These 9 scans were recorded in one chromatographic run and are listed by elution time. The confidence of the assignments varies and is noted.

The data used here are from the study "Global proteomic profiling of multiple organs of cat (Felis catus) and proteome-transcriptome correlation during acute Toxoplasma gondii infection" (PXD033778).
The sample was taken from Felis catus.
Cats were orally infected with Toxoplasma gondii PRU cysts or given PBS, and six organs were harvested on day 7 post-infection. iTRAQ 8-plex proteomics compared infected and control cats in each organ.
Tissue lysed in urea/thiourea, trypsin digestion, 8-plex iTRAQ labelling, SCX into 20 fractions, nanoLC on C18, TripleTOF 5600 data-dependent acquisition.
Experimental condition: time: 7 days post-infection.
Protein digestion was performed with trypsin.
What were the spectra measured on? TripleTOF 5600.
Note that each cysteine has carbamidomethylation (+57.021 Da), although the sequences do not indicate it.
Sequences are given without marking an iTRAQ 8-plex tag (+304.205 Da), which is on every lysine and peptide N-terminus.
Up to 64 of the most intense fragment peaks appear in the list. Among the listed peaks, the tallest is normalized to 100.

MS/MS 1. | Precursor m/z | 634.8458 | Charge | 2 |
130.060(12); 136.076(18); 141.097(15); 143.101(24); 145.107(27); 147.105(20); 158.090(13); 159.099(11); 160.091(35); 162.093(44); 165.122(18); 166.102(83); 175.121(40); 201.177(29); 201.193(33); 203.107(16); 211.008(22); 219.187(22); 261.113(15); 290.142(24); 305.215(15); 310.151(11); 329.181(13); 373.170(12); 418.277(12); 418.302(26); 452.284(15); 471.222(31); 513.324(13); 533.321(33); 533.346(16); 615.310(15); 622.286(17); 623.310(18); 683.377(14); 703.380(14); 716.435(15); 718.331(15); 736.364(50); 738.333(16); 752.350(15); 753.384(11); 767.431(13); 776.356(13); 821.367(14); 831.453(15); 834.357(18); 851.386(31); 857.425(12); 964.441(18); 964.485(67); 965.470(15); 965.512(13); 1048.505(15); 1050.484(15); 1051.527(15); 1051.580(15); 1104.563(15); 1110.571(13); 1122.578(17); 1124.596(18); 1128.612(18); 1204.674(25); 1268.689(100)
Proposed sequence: IDFTPSER, probability 45%
Fragment matches: y1 (175.121), y6 (736.364), y7 (851.386), b1 (418.302), b2 (533.321), b6 (965.512), y1-NH3 (158.090), y4-NH3 (471.222), y7-NH3 (834.357), cleaved tag (305.215)

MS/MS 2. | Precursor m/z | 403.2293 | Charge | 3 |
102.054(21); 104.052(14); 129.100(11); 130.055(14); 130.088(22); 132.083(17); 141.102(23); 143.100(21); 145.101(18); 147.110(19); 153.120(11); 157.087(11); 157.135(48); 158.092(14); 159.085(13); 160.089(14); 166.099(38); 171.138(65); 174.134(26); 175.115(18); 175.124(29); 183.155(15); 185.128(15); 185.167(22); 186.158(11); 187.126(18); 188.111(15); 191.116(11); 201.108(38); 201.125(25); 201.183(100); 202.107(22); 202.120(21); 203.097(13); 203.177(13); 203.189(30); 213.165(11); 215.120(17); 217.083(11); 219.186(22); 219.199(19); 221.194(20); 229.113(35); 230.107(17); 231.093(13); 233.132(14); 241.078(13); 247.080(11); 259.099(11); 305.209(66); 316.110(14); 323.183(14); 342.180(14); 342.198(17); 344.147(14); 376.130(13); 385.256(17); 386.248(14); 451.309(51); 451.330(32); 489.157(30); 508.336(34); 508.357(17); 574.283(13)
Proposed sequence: not identified

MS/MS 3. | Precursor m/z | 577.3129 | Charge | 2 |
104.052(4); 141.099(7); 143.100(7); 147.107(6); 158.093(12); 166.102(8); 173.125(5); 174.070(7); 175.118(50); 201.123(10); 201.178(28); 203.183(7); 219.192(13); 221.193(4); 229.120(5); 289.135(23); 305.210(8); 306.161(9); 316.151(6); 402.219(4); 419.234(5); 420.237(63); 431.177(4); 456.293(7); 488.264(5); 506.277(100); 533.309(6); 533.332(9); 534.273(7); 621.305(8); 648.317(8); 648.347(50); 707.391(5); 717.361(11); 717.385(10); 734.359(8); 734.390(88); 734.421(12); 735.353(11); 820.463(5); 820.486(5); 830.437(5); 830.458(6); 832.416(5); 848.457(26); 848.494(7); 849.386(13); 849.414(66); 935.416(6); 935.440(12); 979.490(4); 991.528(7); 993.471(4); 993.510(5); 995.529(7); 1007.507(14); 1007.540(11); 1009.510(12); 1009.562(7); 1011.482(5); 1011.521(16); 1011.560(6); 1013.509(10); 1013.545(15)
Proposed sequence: DIDSLMR, probability 40%
Fragment matches: y1 (175.118), y2 (306.161), y4 (506.277), y5 (621.305), y6 (734.390), b1 (420.237), b2 (533.332), b3 (648.347), b5 (848.457), b6 (979.490), y1-NH3 (158.093), y2-NH3 (289.135), y3-NH3 (402.219), y4-H2O (488.264), b4-H2O (717.361), b5-H2O (830.458), internal SL (201.123), internal ID (229.120), internal IDS (316.151), immonium M (104.052), cleaved tag (305.210)

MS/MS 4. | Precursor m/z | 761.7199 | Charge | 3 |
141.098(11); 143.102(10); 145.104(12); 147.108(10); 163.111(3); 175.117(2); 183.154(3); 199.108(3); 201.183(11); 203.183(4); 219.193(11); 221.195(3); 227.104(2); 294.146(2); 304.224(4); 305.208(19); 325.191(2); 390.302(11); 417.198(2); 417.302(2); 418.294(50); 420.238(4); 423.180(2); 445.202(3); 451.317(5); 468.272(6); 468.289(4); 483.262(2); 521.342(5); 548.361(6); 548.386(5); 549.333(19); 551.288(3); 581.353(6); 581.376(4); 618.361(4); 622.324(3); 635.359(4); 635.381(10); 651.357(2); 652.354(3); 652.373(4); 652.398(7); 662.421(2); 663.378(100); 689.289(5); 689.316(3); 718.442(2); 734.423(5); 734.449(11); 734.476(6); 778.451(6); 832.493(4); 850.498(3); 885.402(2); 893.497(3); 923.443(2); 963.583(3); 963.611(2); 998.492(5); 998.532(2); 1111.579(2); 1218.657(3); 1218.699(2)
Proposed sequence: no confident match

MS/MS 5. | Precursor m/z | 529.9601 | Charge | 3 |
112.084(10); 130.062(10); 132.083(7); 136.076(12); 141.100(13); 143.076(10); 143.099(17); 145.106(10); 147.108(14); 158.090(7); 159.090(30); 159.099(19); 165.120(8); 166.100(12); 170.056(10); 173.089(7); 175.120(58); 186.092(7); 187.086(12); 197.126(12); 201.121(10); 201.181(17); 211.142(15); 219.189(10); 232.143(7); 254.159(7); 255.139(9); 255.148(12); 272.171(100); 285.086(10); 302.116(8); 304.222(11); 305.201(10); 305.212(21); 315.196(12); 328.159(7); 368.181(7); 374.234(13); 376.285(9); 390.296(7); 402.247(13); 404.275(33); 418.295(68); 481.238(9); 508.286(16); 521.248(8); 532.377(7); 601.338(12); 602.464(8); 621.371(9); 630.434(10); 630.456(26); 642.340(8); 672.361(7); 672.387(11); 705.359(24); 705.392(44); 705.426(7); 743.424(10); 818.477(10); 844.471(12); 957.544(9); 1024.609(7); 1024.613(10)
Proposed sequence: VWDLQAALDPR, probability 60%
Fragment matches: y1 (175.120), y2 (272.171), b3 (705.392), b4 (818.477), y2-NH3 (255.148), a1 (376.285), cleaved tag (305.212)

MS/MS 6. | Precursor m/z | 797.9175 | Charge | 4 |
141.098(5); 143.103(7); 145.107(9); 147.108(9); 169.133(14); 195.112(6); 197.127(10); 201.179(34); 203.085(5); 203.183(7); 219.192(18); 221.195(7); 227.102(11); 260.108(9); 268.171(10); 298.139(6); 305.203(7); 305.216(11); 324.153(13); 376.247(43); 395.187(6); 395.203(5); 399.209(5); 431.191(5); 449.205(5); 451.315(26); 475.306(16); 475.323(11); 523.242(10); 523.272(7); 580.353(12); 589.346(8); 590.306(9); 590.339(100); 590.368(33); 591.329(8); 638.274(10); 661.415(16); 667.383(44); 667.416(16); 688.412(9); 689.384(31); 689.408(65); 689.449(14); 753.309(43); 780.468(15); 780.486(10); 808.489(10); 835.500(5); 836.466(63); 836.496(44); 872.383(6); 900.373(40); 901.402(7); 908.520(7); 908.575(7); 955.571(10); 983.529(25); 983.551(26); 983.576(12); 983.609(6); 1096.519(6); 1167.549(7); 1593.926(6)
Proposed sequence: no peptide assigned

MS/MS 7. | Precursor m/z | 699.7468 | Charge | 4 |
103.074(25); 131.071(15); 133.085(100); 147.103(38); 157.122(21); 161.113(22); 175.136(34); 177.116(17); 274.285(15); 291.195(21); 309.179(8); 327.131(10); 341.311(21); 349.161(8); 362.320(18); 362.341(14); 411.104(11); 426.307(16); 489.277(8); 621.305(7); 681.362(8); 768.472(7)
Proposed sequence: none found

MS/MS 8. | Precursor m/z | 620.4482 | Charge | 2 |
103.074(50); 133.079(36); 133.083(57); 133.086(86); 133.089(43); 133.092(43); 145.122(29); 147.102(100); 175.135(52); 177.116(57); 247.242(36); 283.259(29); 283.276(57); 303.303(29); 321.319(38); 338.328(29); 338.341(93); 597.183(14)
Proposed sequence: unidentified

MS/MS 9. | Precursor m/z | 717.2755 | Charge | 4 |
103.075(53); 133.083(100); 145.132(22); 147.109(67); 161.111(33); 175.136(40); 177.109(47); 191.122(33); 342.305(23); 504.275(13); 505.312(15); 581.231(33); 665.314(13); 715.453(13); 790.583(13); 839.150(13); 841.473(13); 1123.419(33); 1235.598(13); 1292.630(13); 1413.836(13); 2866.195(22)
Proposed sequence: no reliable match